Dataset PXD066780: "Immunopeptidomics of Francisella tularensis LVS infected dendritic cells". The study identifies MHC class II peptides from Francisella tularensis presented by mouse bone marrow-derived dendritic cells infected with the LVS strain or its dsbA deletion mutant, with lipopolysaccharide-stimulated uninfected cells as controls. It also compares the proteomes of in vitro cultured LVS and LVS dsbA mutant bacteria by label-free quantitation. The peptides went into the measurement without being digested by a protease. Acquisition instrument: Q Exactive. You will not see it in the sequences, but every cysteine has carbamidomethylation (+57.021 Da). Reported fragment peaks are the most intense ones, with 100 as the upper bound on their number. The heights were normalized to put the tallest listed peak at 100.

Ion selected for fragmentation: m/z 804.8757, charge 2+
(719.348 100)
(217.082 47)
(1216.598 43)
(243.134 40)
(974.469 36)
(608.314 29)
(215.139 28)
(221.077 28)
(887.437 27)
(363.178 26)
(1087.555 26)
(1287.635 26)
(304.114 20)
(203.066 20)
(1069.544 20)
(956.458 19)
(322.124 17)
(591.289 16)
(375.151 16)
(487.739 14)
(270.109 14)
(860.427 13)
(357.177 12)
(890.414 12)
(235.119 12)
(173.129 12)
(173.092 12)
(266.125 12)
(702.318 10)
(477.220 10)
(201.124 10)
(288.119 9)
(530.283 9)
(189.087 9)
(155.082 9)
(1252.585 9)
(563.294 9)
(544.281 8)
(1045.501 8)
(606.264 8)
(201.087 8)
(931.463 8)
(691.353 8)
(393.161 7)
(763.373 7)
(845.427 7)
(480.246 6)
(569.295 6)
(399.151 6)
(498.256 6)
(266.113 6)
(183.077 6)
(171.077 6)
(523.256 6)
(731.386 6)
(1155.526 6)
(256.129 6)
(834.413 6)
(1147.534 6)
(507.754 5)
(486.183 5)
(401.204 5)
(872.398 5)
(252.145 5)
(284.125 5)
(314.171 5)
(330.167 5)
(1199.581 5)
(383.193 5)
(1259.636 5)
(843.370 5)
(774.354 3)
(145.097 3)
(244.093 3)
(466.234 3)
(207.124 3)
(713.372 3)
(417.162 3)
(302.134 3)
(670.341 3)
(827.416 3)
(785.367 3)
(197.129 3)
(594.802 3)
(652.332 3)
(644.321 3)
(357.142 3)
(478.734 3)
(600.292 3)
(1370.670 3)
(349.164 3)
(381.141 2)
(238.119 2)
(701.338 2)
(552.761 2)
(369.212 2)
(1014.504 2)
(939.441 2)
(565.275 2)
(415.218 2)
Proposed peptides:
1. LENPHQPASLEATDS [secure, 99%]
Modifications: none
Molecular formula: C67H105N19O27
Error: -3.7 ppm
Intensity explained: 81%
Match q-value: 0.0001
Measured neutral mass: 1607.737 Da
Order not fixed by the main ion series: L1-E2, P7-A8, D14-S15
Peak identities:
int. AT-CO 145.097
int. AT-H2O 155.082
int. AT 173.092
int. SL-CO 173.129
int. EA-H2O 183.077
int. TD-CO 189.087
int. EA 201.087
int. SL 201.124
y2-H2O 203.066
int. PH-CO 207.124
a2 215.139
int. TD 217.082
y2 221.077
int. PH 235.119
int. PAS-H2O 238.119
b2 243.134
int. EN 244.093
int. PAS 256.129
int. HQ 266.125
int. ATD-H2O 270.109
int. EAT-H2O 284.125
int. ATD 288.119
int. EAT 302.134
y3-H2O 304.114
int. LEA 314.171
y3 322.124
int. SLE 330.167
int. NPH 349.164
b3 357.177
int. PHQ 363.178
int. PASL 369.212
y4-H2O 375.151
y4 393.161
int. ASLE 401.204
int. LEAT 415.218
int. EATD 417.162
int. NPHQ 477.220
b9-H2O^2 478.734
b9^2 487.739
int. PASLE 498.256
b10^2 544.281
a5 563.294
int. PASLEA 569.295
b5 591.289
b11-NH3^2 600.292
b12^2 644.321
a6 691.353
b6-H2O 701.338
b6-NH3 702.318
b6 719.348
y9-H2O 872.398
b8 887.437
y9 890.414
b9-H2O 956.458
b9 974.469
b10-H2O 1069.544
b10 1087.555
y11 1155.526
b11-NH3 1199.581
b11 1216.598
y12 1252.585
a12 1259.636
b12 1287.635
b13-H2O 1370.670